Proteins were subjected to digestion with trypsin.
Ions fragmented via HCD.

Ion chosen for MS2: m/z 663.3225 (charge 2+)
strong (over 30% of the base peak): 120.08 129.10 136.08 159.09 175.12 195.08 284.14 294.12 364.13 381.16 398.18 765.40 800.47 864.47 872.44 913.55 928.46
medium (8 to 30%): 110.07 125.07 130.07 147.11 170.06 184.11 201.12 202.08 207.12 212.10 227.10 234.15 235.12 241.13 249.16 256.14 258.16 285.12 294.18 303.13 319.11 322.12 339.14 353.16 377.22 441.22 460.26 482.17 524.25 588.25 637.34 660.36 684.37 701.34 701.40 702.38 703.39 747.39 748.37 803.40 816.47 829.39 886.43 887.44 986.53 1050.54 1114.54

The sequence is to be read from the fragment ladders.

Precursor m/z = 663.3225, charge = 2+, neutral mass = 1324.630 Da.

For the y series, read from the C-terminus and start from water plus a proton (19.018):
y1 147.11: +128.09 = K
y2 294.18: +147.07 = F
y3 441.22: +147.04 = M(+15.99)
y4 588.25: +147.03 = M(+15.99)
y5 701.34: +113.09 = L/I
y6 829.39: +128.05 = Q
y7 928.46: +99.07 = V
y8 1114.54: +186.08 = W
End of the y ladder to MH+: 211.10 = a gap (could be N + P, in either order)

The b ladder begins at 1.007 (a proton) and is read from the N-terminus:
b2 212.10: +211.09 = a gap (could be N + P, in either order)
b3 398.18: +186.08 = W

From these steps alone: [211.09]WVQLM[Oxidation]M[Oxidation]FK. Any L could be I.

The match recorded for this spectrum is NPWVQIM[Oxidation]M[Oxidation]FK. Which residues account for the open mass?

NP weighs 211.096, for the gap of 211.09.
Whole peptide: calculated 1324.631 Da, measured 1324.630.

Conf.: 99%
Identified fragments: 159.09 [immonium W], 864.47 [y7-CH4SO], 398.18 [b3], 381.16 [b3-NH3], 765.40 [y6-CH4SO], 195.08 [b2-NH3], 120.08 [immonium F], 928.46 [y7], 129.10 [y1-H2O], 524.25 [y4-CH4SO], 637.34 [y5-CH4SO], 588.25 [y4], 184.11 [a2], 829.39 [y6], 294.18 [y2], 701.34 [y5], 1050.54 [y8-CH4SO], 147.11 [y1], 212.10 [b2], 441.22 [y3], 1114.54 [y8], 377.22 [y3-CH4SO]